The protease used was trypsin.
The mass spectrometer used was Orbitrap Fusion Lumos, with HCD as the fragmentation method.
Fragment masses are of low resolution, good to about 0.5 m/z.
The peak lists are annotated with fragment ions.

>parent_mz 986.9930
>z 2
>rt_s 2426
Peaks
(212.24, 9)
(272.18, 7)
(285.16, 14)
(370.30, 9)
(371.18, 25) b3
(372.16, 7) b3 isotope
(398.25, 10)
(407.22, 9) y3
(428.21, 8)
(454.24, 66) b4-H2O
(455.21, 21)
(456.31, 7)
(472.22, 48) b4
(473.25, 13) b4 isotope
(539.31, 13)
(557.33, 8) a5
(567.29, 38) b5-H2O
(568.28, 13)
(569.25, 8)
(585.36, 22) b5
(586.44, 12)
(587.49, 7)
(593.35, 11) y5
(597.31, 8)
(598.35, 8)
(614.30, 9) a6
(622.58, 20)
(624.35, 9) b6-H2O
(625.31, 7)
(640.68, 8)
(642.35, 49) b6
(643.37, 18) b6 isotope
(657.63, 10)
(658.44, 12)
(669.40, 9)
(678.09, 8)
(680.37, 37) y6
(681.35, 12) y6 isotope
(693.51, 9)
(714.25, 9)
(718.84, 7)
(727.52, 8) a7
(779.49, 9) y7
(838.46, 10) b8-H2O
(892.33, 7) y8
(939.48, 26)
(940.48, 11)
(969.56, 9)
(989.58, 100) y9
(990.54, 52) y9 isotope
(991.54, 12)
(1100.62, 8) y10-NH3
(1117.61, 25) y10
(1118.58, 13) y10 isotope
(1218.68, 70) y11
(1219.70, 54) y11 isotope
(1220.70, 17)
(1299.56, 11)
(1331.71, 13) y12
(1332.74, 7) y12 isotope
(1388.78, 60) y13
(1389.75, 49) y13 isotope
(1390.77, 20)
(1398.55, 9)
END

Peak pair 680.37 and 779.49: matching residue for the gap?
The gap comes to 99.12. The residue that fits is valine (V), residue mass 99.07.

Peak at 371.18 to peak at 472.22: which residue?
For a gap of 101.04, the match is threonine (T), with residue mass 101.05.

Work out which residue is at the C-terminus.
Arginine (R)

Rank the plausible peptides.
* [-17.0265]-QMQTLGITQPLVSGEMTR - 0.99

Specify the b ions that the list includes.
b3, b4, b5 and b6.

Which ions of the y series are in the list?
y3, y5, y6, y7, y8, y9, y10, y11, y12 and y13.

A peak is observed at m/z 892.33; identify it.
The peak at m/z 892.33 is assigned to y8, which represents the last 8 residues (LVSGEMTR), charge 1+.

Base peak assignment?
It is y9 at m/z 989.58: the last 9 residues (PLVSGEMTR), charge 1+.